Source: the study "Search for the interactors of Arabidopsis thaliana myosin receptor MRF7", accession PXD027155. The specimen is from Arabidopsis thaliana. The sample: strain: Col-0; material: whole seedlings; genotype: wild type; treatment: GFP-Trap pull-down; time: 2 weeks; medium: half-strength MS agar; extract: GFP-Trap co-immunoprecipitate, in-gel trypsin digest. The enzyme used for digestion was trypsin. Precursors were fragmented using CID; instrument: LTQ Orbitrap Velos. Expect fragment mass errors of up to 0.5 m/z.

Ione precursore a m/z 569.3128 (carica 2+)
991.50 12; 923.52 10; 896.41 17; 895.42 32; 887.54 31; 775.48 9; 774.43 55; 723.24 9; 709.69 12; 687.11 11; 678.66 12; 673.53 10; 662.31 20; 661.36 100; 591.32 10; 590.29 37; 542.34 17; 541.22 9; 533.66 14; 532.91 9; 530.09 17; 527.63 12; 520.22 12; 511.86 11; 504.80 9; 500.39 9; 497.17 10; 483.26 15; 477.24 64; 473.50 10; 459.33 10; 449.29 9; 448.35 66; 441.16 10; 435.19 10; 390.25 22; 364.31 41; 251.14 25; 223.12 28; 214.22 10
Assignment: SYLIAISGE[Carbamidomethyl]K
Conf.: 75%
Ions assigned: {"y_3": 390.25, "y_5": 590.29, "y_6": 661.36, "y_7": 774.43, "y_8": 887.54, "b_2": 251.14, "b_3": 364.31, "b_9": 991.50, "b_4-H2O": 459.33, "a_2": 223.12, "y_4 or b_4": 477.24, "y_5+i": 591.32, "y_6+i": 662.31, "y_7+i": 775.48}